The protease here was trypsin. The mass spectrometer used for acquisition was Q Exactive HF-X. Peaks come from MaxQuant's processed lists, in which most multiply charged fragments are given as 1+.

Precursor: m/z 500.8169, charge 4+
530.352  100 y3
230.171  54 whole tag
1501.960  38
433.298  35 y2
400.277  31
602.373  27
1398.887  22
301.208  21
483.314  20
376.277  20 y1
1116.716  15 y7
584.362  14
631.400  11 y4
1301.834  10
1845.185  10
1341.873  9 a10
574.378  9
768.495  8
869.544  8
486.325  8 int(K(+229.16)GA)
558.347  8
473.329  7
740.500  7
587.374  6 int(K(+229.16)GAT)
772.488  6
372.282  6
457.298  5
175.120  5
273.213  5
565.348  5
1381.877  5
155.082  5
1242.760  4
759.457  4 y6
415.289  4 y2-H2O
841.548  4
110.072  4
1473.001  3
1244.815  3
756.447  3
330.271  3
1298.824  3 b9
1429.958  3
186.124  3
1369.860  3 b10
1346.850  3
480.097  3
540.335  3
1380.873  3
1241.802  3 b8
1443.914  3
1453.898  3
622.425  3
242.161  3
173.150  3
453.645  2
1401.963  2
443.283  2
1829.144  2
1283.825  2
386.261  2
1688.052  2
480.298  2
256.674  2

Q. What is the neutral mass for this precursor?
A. 1999.238 Da, which is the difference m/z − 1.00728 multiplied by 4.

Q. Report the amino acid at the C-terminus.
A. K, lysine.

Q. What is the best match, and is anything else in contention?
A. AVTTPGK(+229.16)K(+229.16)GATPGK(+229.16)
Certainty: very strong
Runners-up: none

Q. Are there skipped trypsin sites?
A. 2 left uncut: after K7 and K8.

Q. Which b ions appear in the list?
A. b8, b9 and b10.

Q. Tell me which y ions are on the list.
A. y1, y2, y3, y4, y6 and y7.

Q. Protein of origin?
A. Nucleolin (NCL, P19338), residues 103 to 116.